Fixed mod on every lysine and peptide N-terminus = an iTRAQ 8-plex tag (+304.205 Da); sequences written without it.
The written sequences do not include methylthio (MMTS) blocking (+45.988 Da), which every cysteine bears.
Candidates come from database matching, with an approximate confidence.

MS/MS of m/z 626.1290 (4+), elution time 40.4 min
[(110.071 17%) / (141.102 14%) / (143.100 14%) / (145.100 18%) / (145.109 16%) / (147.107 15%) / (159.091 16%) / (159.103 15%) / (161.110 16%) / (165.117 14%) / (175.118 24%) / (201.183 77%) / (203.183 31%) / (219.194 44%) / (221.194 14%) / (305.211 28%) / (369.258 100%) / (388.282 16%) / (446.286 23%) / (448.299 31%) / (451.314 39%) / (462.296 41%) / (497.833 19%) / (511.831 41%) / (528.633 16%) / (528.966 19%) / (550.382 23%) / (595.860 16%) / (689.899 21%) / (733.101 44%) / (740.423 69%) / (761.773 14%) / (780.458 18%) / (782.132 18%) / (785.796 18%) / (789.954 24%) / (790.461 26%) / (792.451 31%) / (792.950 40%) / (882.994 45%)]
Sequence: KWVTSTGIENIGKR (firm, 99%)
Formula: C91[13C]21H189N30[15N]3O30
Calculated mass: 2500.4894 Da
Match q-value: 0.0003
Interpreted peaks:
b1++ 369.258
y11++ 740.423
y13++ 882.994
b2++ 462.296
b3++ 511.831
whole tag 305.211
y12++ 13C 790.461
y1 175.118
y12++ 789.954
y5++ 446.286
y10++ 689.899
immonium W 159.091
y8++ 595.860

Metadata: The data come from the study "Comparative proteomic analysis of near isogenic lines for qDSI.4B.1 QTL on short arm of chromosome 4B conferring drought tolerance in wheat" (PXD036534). The sample under study is from Triticum aestivum. Sample conditions: strain: near-isogenic line pair qDSI.4B.1-8; material: flag leaf; time: 7 days after anthesis; fraction: 8. The peptides result from digestion with trypsin. The mass spectrometer was Q Exactive HF.